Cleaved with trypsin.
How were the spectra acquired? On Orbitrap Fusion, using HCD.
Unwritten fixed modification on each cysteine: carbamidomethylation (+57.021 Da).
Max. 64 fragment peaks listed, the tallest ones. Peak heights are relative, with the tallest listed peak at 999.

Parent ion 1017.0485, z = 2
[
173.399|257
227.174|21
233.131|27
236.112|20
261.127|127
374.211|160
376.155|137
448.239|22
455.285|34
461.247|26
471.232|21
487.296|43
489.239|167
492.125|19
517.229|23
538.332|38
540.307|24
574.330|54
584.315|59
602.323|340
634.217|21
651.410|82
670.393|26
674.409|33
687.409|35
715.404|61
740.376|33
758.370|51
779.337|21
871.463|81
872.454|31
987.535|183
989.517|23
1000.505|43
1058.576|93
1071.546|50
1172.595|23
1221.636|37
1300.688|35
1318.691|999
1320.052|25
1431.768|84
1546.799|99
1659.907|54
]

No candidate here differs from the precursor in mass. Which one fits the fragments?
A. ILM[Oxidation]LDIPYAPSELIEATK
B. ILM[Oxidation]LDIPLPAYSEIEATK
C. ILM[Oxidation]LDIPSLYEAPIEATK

Choose A, ILM[Oxidation]LDIPYAPSELIEATK.

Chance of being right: 99%
Annotated peaks:
* 227.174 = b(2)
* 233.131 = int(LM[Oxidation]-28)
* 261.127 = int(LM[Oxidation])
* 374.211 = b(3)
* 376.155 = int(M[Oxidation]LD)
* 448.239 = y(4)
* 487.296 = b(4)
* 489.239 = int(LM[Oxidation]LD)
* 540.307 = int(PSELI)
* 574.330 = a(5)
* 584.315 = b(5)-18
* 602.323 = b(5)
* 651.410 = b(6)-64
* 674.409 = y(6)
* 687.409 = a(6)
* 715.404 = b(6)
* 987.535 = y(9)
* 1058.576 = y(10)
* 1221.636 = y(11)
* 1300.688 = y(12)-18
* 1318.691 = y(12)
* 1431.768 = y(13)
* 1546.799 = y(14)
* 1659.907 = y(15)